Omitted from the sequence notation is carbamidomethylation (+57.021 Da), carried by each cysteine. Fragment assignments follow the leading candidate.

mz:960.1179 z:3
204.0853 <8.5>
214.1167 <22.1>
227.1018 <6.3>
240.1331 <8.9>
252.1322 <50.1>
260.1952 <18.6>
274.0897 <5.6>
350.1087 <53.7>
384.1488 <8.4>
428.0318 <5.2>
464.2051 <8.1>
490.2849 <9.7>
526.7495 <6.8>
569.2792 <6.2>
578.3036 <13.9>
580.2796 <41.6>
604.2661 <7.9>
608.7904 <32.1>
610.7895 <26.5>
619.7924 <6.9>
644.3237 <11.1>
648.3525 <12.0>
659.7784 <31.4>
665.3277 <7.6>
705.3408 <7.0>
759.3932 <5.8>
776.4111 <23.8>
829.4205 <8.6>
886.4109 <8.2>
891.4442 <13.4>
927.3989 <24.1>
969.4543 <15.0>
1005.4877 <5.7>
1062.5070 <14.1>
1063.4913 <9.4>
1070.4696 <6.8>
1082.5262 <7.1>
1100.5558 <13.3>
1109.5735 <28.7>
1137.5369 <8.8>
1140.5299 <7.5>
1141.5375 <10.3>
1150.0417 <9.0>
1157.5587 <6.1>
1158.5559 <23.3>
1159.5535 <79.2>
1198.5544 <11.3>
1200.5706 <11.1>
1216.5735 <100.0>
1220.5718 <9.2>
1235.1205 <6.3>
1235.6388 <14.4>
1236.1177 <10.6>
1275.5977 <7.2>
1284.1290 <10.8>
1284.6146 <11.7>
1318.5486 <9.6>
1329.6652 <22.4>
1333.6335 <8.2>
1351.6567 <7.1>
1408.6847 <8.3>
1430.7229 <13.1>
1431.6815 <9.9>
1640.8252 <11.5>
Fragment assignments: 214.1167 -> b2+, 260.1952 -> y2+, 350.1087 -> int(PAT[Phospho]), 384.1488 -> int(PGND), 490.2849 -> y4+, 580.2796 -> y11++, 608.7904 -> y12++, 648.3525 -> y6+, 665.3277 -> y13++, 759.3932 -> y7-NH3+, 776.4111 -> y7+, 891.4442 -> y8+, 1005.4877 -> y9+, 1062.5070 -> y10+, 1109.5735 -> y22-H3PO4++, 1140.5299 -> b11-H3PO4+, 1141.5375 -> y11-H2O+, 1150.0417 -> y22-NH3++, 1158.5559 -> y22++, 1159.5535 -> y11+, 1198.5544 -> y12-H2O+, 1216.5735 -> y12+, 1275.5977 -> y24-H2O++, 1284.1290 -> y25-H3PO4++, 1329.6652 -> y13+, 1333.6335 -> y26-H3PO4++, 1430.7229 -> y14+, 1640.8252 -> y16+
Leading candidate: NVPAT[Phospho]PPRTGS[Phospho]PLTIGPGNDQSATEIK
Reliability: 95%
Runners-up: NVPAT[Phospho]PPRT[Phospho]GSPLTIGPGNDQSATEIK (prob. 5%)
Calculated mass: 2877.3311 Da | Precursor error: +0.3 ppm | Matched intensity: 59% | Cleavages seen: 14 of 26 | Residues whose order the peaks leave open: N1-V2, P3-T5, P6-S11, P12-L13, S22-A23, T24-E25, I26-K27

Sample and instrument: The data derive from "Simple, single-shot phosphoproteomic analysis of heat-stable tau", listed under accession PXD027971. The study's record names Macaca mulatta and Rattus norvegicus. Conditions of this sample: material: dorsolateral prefrontal cortex; time: 15.5 years of age; age group: young; extract: heat-stable fraction, TiO2 phosphopeptide enrichment. Digestion protease: trypsin. Measurements were performed with Q Exactive as the instrument.